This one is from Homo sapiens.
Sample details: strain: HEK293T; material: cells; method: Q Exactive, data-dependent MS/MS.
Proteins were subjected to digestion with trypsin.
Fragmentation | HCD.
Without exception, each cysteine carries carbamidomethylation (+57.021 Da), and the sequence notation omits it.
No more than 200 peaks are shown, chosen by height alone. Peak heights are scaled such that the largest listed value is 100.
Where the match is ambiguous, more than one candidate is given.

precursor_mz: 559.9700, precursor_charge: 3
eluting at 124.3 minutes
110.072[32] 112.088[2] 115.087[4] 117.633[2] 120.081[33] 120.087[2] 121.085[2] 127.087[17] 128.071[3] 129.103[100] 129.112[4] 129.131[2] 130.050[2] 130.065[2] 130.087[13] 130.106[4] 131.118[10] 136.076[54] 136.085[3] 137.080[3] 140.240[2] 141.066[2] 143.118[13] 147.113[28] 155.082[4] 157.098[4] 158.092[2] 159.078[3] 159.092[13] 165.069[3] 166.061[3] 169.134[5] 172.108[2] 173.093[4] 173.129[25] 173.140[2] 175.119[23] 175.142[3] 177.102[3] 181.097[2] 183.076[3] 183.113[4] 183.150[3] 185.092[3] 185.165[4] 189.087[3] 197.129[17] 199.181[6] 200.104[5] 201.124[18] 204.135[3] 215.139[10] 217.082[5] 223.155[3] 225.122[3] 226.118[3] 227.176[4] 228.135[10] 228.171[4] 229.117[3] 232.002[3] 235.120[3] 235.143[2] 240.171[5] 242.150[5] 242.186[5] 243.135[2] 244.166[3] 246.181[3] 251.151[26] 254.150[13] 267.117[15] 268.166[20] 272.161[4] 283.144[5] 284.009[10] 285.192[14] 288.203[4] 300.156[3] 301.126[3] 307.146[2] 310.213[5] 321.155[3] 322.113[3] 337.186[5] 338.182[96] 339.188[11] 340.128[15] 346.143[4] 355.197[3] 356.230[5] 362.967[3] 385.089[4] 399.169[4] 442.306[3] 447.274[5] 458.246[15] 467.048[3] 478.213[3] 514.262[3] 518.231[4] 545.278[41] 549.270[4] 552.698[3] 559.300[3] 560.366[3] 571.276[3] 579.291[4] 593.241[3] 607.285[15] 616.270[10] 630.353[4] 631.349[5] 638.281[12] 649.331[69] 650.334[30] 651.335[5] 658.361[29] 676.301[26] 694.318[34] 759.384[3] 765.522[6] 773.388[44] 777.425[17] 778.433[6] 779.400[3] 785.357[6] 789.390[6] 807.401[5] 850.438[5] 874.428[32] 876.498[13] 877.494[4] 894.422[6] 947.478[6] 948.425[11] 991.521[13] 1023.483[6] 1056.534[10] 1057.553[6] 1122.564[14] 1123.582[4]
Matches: {"(+43.01)-IKATVMDVKPVDYR": "99%"}
Modifications: carbamylation on the N-terminus
Elemental formula: C74H124N20O22S
Calculated monoisotopic mass: 1676.8920 Da
Precursor error: -2.3 ppm
Share of listed intensity explained: 37%
Cleavages seen: 10 of 13
Protein's organism: Homo sapiens
Neutral mass: 1676.888 Da
Order taken from the database: T4-V5, P10-D12
Fragment assignments:
112.088	imm. R-NH3
129.103	a1
136.076	imm. Y
137.080	imm. Y M+1
157.098	b1
158.092	y1-NH3
175.119	y1
254.150	internal ATV-H2O
268.166	b2-NH3
272.161	internal ATV
285.192	b2
321.155	y2-NH3
338.182	y2
339.188	y2 M+1
346.143	internal VMD
356.230	b3
649.331	y5
650.334	y5 M+1
651.335	y5 M+2
777.425	y6
778.433	y6 M+1
876.498	y7
877.494	y7 M+1
991.521	y8
1122.564	y9